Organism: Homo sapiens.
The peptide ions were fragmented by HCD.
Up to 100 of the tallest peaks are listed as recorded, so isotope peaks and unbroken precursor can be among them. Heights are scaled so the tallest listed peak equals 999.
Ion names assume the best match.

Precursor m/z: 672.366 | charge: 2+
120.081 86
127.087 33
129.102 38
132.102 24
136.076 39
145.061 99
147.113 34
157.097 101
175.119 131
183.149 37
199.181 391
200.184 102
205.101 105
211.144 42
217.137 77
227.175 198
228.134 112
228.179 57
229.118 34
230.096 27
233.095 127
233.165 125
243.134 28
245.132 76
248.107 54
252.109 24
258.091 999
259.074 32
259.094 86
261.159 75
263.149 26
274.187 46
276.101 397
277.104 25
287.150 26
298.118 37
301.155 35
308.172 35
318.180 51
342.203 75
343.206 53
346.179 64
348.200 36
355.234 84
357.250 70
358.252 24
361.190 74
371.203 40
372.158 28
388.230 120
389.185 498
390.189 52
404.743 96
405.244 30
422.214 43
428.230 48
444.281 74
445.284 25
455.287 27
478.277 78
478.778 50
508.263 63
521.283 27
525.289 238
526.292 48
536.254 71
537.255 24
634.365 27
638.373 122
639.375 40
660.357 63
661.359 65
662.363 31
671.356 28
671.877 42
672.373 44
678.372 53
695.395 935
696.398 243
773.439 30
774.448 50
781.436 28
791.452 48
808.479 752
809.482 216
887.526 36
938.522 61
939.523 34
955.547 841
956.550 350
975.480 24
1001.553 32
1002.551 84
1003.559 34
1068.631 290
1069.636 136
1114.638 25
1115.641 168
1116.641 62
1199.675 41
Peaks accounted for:
175.119	y1 +R
274.187	y2 +V
388.230	y3 +N
525.289	y4 +H
638.373	y5 +L
695.395	y6 +G
348.200	y6(2+)
808.479	y7 +L
404.743	y7(2+)
955.547	y8 +F
478.277	y8(2+)
1068.631	y9 +L
1199.675	y10 +M
145.061	b1 +[Carbamyl]-T
276.101	b2 +M
389.185	b3 +L
536.254	b4 +F
371.203	y3-NH3
508.263	y4-NH3
678.372	y6-NH3
791.452	y7-NH3
938.522	y8-NH3
258.091	b2-H2O
248.107	a2
361.190	a3
217.137	ML-CO internal
233.165	LF-CO internal
245.132	ML internal
252.109	HN internal
261.159	LF internal
308.172	GLH internal
318.180	FLG internal
422.214	GLHN internal
120.081	immonium F
259.094	b2-H2O isotope
277.104	b2 isotope
390.189	b3 isotope
405.244	y7(2+) isotope
478.778	y8(2+) isotope
526.292	y4 isotope
537.255	b4 isotope
639.375	y5 isotope
696.398	y6 isotope
809.482	y7 isotope
939.523	y8-NH3 isotope
956.550	y8 isotope
1069.636	y9 isotope
Potential peptides:
#1 [Carbamyl]-TMLFLGLHNVR - 99%
Mods: carbamylation on the N-terminus | Calculated mass: 1342.7180 Da | Share of listed intensity explained: 72% | Bond coverage: 10 of 10 | Source protein: Aspartate--tRNA ligase, cytoplasmic (DARS1, P14868) | Position in protein: 477-487 | Organism: Homo sapiens